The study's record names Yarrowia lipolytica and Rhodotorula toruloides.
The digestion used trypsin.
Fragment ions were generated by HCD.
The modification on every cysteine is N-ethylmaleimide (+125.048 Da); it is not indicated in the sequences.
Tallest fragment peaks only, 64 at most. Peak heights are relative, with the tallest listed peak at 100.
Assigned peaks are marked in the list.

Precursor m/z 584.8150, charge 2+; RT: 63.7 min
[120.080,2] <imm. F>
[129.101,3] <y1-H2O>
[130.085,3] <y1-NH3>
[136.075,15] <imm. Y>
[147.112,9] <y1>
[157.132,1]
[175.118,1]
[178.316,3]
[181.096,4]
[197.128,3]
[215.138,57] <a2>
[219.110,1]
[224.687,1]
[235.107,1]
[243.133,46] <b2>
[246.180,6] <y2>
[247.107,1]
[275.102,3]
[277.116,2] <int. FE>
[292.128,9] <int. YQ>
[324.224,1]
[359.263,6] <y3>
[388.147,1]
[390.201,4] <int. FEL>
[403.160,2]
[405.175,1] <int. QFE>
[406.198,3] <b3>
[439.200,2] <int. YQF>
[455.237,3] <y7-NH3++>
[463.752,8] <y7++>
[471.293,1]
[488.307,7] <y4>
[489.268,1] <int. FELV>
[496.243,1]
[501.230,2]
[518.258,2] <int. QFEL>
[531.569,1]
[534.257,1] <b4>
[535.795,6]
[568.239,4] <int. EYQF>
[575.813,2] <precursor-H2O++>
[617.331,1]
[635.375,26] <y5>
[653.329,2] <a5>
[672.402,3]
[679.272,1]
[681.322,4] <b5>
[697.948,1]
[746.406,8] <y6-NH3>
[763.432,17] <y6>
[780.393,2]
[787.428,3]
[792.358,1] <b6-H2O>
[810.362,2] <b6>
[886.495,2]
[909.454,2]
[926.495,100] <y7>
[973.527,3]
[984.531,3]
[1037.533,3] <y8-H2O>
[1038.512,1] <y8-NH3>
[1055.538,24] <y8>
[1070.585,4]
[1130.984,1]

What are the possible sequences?
LEYQFELVK, confident, 99%

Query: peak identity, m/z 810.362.
m/z 810.362 is due to b6, that is, the first 6 residues (LEYQFE), charge 1+.

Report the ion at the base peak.
m/z 926.495, ion y7, the last 7 residues (YQFELVK), charge 1+.

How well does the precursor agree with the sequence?
Using the theoretical m/z of 584.8161, one obtains an error of -1.8 ppm.

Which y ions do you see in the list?
y1, y2, y3, y4, y5, y6, y7 and y8.